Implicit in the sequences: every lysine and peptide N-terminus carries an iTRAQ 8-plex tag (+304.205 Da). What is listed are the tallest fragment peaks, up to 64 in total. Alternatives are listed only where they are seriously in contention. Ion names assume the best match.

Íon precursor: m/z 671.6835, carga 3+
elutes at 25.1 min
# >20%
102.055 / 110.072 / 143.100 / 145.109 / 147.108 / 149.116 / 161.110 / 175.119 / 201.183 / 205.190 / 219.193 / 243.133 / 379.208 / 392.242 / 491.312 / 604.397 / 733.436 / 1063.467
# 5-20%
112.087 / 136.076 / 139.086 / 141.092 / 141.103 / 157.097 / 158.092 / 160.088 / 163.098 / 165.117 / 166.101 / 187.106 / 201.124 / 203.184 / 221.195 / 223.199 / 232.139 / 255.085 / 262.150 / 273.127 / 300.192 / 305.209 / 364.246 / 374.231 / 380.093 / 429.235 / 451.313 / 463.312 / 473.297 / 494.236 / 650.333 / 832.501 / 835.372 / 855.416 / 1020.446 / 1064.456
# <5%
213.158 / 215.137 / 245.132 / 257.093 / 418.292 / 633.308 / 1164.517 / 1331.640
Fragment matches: y1 +R at 175.12; y2 +G at 232.14; y3 +F at 379.21; y4 +D at 494.24; y5 +R at 650.33; b1 +S at 392.24; b2 +V at 491.31; b3 +L at 604.40; b4 +E at 733.44; b5 +V at 832.50; y1-NH3 at 158.09; y5-NH3 at 633.31; y7-NH3 at 835.37; y9-NH3 at 1063.47; y10-NH3 at 1164.52; b2-H2O at 473.30; a1 at 364.25; a2 at 463.31; immonium E at 102.06; immonium R-NH3 at 112.09; cleaved tag at 305.21
Proposed sequence: SVLEVTPMSDRDFGR (firm, 99%)
Modified residues: only the fixed ones; Error: -0.8 ppm; Backbone bonds with an ion: 10 of 14; Neutral mass: 2012.029 Da; Residues whose order the peaks leave open: T6-D10

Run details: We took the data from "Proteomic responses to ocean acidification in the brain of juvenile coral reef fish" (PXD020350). Taxonomy: Acanthochromis polyacanthus. Sample conditions: material: whole brain; time: juvenile, 5 weeks old; extract: protein, tryptic peptides, SCX fractionated; mixed channels: control and elevated CO2 (short-term, long-term, inter-generational) for sensitive and tolerant parental phenotypes. enzyme=trypsin. The measurements were made on Q Exactive HF.